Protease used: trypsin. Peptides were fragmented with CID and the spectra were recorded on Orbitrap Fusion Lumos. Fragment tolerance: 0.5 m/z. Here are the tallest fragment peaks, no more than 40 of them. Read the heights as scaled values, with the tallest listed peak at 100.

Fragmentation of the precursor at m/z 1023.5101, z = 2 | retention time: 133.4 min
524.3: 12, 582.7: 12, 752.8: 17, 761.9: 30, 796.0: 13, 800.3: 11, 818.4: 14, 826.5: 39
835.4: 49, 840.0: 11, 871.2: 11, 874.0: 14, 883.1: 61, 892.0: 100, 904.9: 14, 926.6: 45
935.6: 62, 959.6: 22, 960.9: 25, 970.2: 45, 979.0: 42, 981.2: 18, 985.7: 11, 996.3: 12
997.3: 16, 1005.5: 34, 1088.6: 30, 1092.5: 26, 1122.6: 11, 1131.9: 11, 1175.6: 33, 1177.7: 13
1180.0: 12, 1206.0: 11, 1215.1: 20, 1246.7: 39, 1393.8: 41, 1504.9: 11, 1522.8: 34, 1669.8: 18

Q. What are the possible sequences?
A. {"ELTEEK[TMT6plex]ESAFEFLSSA": "99%"}

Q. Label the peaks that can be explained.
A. b13++ 892.0; b14++ 935.6; b12++ 835.4; b15++ 979.0; b10 1393.8; b9 1246.7; b11 1522.8; b8 1175.6; b7 1088.6; b11++ 761.9; b6 959.6; b12 1669.8; y5 524.3; b11-H2O 1504.9; y7 800.3